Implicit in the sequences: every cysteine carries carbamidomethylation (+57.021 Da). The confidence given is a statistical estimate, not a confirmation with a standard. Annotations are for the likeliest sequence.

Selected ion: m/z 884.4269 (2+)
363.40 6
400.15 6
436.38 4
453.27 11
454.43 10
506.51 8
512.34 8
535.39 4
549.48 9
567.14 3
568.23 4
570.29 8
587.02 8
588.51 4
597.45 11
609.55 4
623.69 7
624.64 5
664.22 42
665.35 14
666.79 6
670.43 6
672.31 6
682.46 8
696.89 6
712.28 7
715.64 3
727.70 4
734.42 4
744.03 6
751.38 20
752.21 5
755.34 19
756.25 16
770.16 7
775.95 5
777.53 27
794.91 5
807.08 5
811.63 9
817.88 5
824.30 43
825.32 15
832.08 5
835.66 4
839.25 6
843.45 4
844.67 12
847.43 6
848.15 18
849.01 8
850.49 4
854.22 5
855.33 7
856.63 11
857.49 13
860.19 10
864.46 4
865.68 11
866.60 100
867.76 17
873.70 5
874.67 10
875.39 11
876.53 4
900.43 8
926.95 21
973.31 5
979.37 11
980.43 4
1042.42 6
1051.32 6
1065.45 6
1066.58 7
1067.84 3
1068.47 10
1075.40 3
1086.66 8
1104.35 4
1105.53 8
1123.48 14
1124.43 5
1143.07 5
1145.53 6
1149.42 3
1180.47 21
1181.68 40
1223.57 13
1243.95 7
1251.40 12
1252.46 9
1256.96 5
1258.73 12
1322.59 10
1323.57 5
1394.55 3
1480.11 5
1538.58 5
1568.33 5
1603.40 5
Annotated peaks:
664.22 → y5+
979.37 → y8+
1066.58 → y9+
1123.48 → y10+
1180.47 → y11+
1251.40 → y12+
1322.59 → y13+
1105.53 → y10-H2O+
570.29 → b7-H2O+
973.31 → b12-H2O+
875.39 → p-H2O++
665.35 → y5+ isotope
980.43 → y8+ isotope
1124.43 → y10+ isotope
1252.46 → y12+ isotope
1323.57 → y13+ isotope
Proposed peptide: VSTSAAAGGSTTLN[Deamidated]DTWK
Chance of being right: 90%
Modified residues: deamidation on N14 | Calculated mass: 1766.8323 Da | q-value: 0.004 | Order taken from the database: V1-A5, T11-L13, N14-K18

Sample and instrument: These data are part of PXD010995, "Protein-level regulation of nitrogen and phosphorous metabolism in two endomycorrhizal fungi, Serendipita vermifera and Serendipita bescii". The sample comes from Serendipita vermifera MAFF 305830. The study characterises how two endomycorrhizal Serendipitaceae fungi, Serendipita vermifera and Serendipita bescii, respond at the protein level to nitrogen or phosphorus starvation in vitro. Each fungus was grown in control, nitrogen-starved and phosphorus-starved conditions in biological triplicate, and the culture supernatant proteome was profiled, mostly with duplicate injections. Recorded for this sample: method: 2D LC-MS/MS, LTQ Orbitrap. enzyme=trypsin. Fragments were measured at unit resolution, so match them within 0.5 m/z.